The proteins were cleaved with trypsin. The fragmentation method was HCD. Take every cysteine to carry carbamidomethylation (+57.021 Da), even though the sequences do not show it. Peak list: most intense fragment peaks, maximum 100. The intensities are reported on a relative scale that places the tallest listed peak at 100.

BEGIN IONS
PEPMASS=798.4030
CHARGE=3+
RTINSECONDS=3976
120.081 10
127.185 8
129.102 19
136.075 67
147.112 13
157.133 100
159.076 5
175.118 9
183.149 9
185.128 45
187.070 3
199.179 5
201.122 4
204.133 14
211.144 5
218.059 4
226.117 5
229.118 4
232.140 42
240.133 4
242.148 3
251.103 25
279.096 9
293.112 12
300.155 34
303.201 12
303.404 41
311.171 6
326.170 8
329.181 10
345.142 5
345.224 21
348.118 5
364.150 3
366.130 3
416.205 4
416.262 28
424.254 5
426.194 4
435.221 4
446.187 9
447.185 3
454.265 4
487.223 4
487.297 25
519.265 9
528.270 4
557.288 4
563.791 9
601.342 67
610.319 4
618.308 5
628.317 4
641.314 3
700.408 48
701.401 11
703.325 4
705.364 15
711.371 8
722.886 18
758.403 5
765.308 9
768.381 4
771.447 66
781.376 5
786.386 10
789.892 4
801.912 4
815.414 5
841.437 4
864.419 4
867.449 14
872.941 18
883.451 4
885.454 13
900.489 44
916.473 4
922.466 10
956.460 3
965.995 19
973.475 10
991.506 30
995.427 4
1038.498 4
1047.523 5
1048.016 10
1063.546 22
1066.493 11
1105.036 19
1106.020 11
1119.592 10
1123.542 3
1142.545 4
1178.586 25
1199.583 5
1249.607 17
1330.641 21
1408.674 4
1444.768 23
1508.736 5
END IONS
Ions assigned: -
Peptide: unidentified
Measured neutral mass: 2392.187 Da